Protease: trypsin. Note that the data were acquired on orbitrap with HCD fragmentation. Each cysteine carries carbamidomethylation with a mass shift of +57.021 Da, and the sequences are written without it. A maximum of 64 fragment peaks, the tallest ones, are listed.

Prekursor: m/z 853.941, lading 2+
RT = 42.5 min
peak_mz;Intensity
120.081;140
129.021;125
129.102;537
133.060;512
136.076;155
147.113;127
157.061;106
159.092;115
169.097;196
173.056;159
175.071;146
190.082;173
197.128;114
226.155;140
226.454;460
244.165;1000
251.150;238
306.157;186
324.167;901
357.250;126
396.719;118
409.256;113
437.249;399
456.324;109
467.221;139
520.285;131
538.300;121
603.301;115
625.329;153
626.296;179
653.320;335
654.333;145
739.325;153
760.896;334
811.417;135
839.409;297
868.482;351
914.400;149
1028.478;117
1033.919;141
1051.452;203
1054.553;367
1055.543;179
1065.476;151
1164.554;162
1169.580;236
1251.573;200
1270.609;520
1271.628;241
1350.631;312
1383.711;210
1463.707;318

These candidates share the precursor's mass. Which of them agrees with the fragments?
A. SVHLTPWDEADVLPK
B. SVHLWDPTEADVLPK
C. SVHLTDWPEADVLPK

The answer is C, SVHLTDWPEADVLPK. In terms of matched b and y ions, the counts are 15 for A, 13 for B and 19 for C.

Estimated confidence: 99%
Explained peaks: {"147.113": "y1", "244.165": "y2", "357.250": "y3", "456.324": "y4", "868.482": "y8", "1054.553": "y9", "1169.580": "y10", "1270.609": "y11", "1383.711": "y12", "760.896": "y13(2+)", "324.167": "b3", "437.249": "b4", "538.300": "b5", "653.320": "b6", "839.409": "b7", "1251.573": "b11", "626.296": "b11(2+)", "1350.631": "b12", "1463.707": "b13", "129.102": "y1-18", "226.155": "y2-18", "169.097": "b2-18", "306.157": "b3-18", "520.285": "b5-18", "409.256": "a4", "625.329": "a6", "251.150": "int. HL", "159.092": "Imm-W"}